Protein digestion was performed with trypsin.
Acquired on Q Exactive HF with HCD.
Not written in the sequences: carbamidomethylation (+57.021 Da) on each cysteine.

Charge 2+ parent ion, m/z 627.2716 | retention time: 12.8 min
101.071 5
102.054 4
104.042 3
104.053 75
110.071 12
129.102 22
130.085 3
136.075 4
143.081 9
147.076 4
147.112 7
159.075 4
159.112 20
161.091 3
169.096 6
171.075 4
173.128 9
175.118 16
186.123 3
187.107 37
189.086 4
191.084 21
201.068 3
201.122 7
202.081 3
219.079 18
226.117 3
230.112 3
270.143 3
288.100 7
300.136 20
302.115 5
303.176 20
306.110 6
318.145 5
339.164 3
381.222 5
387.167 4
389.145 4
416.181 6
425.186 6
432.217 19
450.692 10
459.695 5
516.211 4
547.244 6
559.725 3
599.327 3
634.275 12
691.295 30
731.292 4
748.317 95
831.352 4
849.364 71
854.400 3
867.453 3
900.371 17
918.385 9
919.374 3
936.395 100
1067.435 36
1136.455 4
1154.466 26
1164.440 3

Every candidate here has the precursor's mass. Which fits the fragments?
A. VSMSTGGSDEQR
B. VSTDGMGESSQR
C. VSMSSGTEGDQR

Answer: A

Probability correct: 0.99
Interpreted peaks:
101.071 → immonium Q
102.054 → immonium E
104.053 → immonium M
159.075 → internal TG
159.112 → a2
161.091 → internal ST-CO
169.096 → b2-H2O
171.075 → internal ST-H2O
175.118 → y1
187.107 → b2
189.086 → internal ST
191.084 → internal SM-CO
201.068 → internal SM-H2O
202.081 → internal GGS
219.079 → internal SM
288.100 → internal SMS-H2O
300.136 → b3-H2O
303.176 → y2
306.110 → internal SMS
318.145 → b3
387.167 → b4-H2O
416.181 → y8-H2O^2+
425.186 → y8^2+
432.217 → y3
459.695 → y9-H2O^2+
547.244 → y4
634.275 → y5
691.295 → y6
731.292 → y7-NH3
748.317 → y7
831.352 → y8-H2O
849.364 → y8
918.385 → y9-H2O
919.374 → y9-NH3
936.395 → y9
1067.435 → y10
1136.455 → y11-H2O
1154.466 → y11